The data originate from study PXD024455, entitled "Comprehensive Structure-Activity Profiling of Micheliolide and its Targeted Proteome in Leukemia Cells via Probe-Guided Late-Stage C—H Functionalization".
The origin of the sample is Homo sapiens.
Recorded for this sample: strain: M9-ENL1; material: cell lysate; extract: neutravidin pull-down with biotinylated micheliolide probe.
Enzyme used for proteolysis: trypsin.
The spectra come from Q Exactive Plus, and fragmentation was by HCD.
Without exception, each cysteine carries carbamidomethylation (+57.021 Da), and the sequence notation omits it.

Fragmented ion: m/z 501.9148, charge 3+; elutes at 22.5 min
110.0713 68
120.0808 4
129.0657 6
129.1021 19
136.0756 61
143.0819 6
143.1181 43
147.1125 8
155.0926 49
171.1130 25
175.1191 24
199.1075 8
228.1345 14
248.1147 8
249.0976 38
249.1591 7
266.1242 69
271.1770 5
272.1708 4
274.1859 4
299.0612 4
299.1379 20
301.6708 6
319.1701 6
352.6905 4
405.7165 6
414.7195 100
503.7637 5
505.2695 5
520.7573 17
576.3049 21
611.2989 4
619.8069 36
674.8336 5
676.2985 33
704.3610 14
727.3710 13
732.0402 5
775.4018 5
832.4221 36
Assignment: HQPTPDPEGDRVR
Estimated probability: 99%
PTMs: none | Backbone bonds with an ion: 6 of 12 | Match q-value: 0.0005 | Protein: Phosphatidylinositol 4,5-bisphosphate 3-kinase catalytic subunit gamma isoform (PIK3CG, P48736) | Observed mass: 1502.723 Da | Residues whose order the peaks leave open: H1-Q2, P3-T4, P5-D6, P7-E8, G9-R11
Peak assignments:
mz,ion
110.07,imm(H)
171.11,internal PT-CO
175.12,y1
199.11,internal PT
248.11,b2-H2O
249.10,b2-NH3
266.12,b2
274.19,y2
301.67,y5 2+
405.72,y7-H2O 2+
414.72,y7 2+
520.76,y9 2+
611.30,y11-NH3 2+
619.81,y11 2+
674.83,y12-H2O 2+
676.30,b6